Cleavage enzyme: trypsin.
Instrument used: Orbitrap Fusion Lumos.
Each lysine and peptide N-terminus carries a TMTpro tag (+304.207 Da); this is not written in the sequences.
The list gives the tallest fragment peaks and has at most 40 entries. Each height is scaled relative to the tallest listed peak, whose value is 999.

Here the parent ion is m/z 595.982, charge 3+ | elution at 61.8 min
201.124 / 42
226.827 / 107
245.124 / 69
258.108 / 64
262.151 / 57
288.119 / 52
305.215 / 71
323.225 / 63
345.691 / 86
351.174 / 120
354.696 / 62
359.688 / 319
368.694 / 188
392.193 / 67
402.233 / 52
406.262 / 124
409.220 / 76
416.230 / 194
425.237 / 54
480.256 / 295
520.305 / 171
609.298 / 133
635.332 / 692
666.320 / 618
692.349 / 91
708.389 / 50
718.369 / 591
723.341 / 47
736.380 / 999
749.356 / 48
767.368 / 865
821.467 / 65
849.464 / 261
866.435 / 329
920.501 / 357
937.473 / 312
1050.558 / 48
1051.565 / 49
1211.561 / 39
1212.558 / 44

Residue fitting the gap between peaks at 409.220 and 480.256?
Here the gap is 71.036, a match for alanine (A) with its residue mass of 71.037.

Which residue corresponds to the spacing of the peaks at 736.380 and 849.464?
The interval measures 113.084 and matches leucine or isoleucine (L/I), residue mass 113.084.

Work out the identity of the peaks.
ion	m/z
y2	262.151
y3	409.220
y4	480.256
y5	609.298
y6	666.320
y7	767.368
y8	866.435
y9	937.473
y10	1050.558
b1	406.262
b2	520.305
b3	635.332
b4	736.380
b5	849.464
b6	920.501
y2-NH3	245.124
y3-NH3	392.193
y7-H2O	749.356
b4-H2O	718.369
a4	708.389
a5	821.467
VT internal	201.124
GEA internal	258.108
TGE internal	288.119
whole tag	305.215
y10 iso1	1051.565

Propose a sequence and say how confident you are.
  TNDTLAVTGEAFSR - 99%

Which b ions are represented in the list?
b1, b2, b3, b4, b5 and b6.

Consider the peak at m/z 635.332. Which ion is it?
That peak, m/z 635.332, is b3: the first 3 residues (TND), charge 1+.